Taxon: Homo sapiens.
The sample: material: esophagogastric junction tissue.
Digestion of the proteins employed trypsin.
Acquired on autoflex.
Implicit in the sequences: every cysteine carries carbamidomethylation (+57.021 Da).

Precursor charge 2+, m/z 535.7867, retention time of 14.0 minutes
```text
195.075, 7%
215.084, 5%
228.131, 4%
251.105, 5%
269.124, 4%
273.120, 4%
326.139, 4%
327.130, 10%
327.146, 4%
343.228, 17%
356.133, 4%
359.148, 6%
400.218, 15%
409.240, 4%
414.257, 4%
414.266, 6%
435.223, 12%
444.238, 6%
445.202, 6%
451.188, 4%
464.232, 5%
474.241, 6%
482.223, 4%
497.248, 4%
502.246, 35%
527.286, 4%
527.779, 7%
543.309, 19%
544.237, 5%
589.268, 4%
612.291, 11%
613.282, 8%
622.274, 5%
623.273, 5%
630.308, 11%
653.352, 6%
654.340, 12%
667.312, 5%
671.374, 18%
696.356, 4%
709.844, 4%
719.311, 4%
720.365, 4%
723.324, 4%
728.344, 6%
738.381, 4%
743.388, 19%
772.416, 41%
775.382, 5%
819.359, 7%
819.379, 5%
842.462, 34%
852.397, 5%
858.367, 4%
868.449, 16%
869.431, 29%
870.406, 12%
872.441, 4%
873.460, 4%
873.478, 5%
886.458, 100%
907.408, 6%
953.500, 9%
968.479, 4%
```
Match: AINTQEAPVK
Chance of being right: 90%
Lower-ranked matches: -
Mods: none | Mass error: -16.7 ppm | Explained intensity: 47% | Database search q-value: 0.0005 | Protein match: Huntingtin-interacting protein 1-related protein (HIP1R, O75146) | Protein positions: 38-47 | Precursor neutral mass: 1069.559 Da | Stretches of unproven order: A1-I2, P8-K10
Assignments: 228.131 -> internal IN, 343.228 -> y3, 400.218 -> b4, 414.266 -> y4, 435.223 -> y8-NH3++, 527.286 -> precursor-NH3++, 543.309 -> y5, 653.352 -> y6-H2O, 654.340 -> y6-NH3, 671.374 -> y6, 728.344 -> b7, 772.416 -> y7, 868.449 -> y8-H2O, 869.431 -> y8-NH3, 886.458 -> y8
Apparently also in the isolation window: TQVLQPEEK/2 at m/z 536.28, with 502.246 -> y4, 630.308 -> y5, 743.388 -> y6, 842.462 -> y7